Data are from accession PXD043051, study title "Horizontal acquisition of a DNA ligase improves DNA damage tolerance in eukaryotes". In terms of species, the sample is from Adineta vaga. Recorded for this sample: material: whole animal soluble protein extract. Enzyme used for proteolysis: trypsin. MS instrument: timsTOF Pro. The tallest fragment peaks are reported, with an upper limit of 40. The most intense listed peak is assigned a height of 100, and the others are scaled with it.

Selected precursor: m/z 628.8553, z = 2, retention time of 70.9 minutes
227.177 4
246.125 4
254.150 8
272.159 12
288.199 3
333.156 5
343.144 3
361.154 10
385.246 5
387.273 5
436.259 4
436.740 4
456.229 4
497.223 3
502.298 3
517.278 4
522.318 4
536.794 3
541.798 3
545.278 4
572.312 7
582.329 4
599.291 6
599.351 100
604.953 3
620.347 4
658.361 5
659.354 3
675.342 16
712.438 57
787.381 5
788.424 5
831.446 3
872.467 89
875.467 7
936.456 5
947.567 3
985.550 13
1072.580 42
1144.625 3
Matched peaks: 387.273 -> y3 +IVR | 502.298 -> y4 +D | 599.351 -> y5 +P | 712.438 -> y6 +L | 872.467 -> y7 +C[Carbamidomethyl] | 436.740 -> y7++ | 985.550 -> y8 +L | 1072.580 -> y9 +S | 536.794 -> y9++ | 572.312 -> y10++ +A | 272.159 -> b3 +LAS | 385.246 -> b4 +L | 545.278 -> b5 +C[Carbamidomethyl] | 658.361 -> b6 +L | 582.329 -> y5-NH3 | 254.150 -> b3-H2O | 517.278 -> a5 | 620.347 -> prec-NH3++ | 343.144 -> internal SLC[Carbamidomethyl]-H2O | 361.154 -> internal SLC[Carbamidomethyl]
Best hit: LASLC[Carbamidomethyl]LPDIVR
Confidence in the match: very high
Could also be: none found
Modifications: carbamidomethylation on C5
Calculated mass: 1255.6958 Da
Mass error: +0.2 ppm
Matched intensity: 81%
Bond coverage: 8 of 10
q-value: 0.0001
Measured neutral mass: 1255.696 Da
Order not shown by the fragments: I9-R11